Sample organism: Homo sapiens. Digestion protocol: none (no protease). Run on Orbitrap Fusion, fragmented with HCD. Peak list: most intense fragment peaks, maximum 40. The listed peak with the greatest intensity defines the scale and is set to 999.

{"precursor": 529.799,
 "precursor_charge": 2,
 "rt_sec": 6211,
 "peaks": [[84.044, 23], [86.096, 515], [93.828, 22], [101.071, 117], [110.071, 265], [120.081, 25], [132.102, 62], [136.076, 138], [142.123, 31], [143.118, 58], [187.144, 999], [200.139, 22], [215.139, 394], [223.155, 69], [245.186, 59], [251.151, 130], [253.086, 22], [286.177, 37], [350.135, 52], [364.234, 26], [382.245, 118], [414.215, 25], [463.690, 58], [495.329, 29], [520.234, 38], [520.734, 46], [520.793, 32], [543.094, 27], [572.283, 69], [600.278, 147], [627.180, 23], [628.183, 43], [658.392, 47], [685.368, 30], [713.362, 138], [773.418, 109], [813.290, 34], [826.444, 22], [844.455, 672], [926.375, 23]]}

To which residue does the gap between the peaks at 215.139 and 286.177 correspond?
The observed gap, 71.038, agrees with the residue mass of alanine (A), 71.037.

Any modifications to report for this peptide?
No, none to report.

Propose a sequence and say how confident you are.
TLADYLHLL, 0.99

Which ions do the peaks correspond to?
a2 at 187.144, y7 at 844.455, imm(L/I) at 86.096, b2 at 215.139, imm(H) at 110.071, imm(Y) at 136.076, internal-LH at 251.151, y3 at 382.245, y6 at 773.418, internal-LH-CO at 223.155, y1 at 132.102, y2 at 245.186, internal-ADY at 350.135, y5 at 658.392, b3 at 286.177, precursor-H2O^2 at 520.793, y4 at 495.329, y3-H2O at 364.234, internal-YLH at 414.215, y7-H2O at 826.444

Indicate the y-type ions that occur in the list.
y1, y2, y3, y4, y5, y6 and y7.